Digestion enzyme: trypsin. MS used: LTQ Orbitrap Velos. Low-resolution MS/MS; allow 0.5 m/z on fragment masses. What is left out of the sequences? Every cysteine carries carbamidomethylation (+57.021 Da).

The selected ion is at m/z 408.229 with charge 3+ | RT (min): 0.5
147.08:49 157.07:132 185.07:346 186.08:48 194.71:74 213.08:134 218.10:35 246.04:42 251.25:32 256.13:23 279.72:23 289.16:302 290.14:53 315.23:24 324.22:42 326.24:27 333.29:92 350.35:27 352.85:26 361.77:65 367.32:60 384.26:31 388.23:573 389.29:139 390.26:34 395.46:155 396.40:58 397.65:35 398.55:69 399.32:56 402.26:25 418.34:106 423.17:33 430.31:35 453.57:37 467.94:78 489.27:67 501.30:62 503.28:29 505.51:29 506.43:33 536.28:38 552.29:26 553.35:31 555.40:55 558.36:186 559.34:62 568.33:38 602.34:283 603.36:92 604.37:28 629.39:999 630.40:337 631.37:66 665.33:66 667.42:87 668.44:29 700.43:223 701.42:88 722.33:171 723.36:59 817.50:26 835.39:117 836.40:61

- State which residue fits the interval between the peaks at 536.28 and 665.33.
  The interval measures 129.05 and matches glutamate (E), residue mass 129.04.

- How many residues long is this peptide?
  12 amino acid residues.

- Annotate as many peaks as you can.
  y1 +K at 147.08 | y2 +A at 218.10 | y3 +A at 289.16 | y4 +V at 388.23 | y5 +L at 501.30 | y6 +G at 558.36 | y6^2 at 279.72 | y11^2 at 555.40 | b2 +LV at 213.08 | b5 +HGE at 536.28 | b6 +E at 665.33 | b6^2 at 333.29 | b7 +G at 722.33 | b7^2 at 361.77 | b8 +L at 835.39 | b8^2 at 418.34 | b10^2 +VA at 503.28 | a2 at 185.07 | y4 M+1 at 389.29 | y6 M+1 at 559.34 | b7 M+1 at 723.36 | b8 M+1 at 836.40

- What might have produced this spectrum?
  LVHGEEGLVAAK
Conf.: 0.99